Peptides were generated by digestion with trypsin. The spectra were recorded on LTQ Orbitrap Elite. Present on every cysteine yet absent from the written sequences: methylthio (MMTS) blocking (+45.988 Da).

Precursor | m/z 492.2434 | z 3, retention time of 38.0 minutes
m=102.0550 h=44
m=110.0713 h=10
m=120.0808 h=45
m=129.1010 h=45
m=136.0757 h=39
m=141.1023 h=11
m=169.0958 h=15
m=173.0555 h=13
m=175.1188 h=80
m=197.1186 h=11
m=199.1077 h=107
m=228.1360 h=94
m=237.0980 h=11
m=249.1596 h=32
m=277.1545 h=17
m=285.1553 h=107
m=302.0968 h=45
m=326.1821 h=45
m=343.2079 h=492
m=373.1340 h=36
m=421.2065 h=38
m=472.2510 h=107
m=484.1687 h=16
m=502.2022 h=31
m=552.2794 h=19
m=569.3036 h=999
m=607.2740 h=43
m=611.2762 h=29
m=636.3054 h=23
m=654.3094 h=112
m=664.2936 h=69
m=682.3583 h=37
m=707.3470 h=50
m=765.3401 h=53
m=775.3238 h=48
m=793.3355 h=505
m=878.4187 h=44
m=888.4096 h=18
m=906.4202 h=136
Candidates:
- KYEAN[+0.9840]GELPEPAR 98%
Modified residues: deamidation on N5
Elemental formula: C64H99N17O23
Theoretical neutral mass: 1473.7100 Da
Precursor mass error: -1.1 ppm
Share of listed intensity explained: 82%
Bonds covered: 8 of 12
Measured neutral mass: 1473.708 Da
Order not shown by the fragments: K1-E3, A4-N5, P11-A12
Marked peaks:
mz,ion
175.1188,y1
343.2079,y3
472.2510,y4
569.3036,y5
285.1553,y5^2
421.2065,b3
607.2740,b5
664.2936,b6
793.3355,b7
906.4202,b8
326.1821,y3-17
552.2794,y5-17
775.3238,b7-18
888.4096,b8-18
765.3401,a7
878.4187,a8
141.1023,int PA-28
169.0958,int PA
173.0555,int N[+0.9840]G
302.0968,int N[+0.9840]GE
373.1340,int EAN[+0.9840]G
102.0550,imm. E
136.0757,imm. Y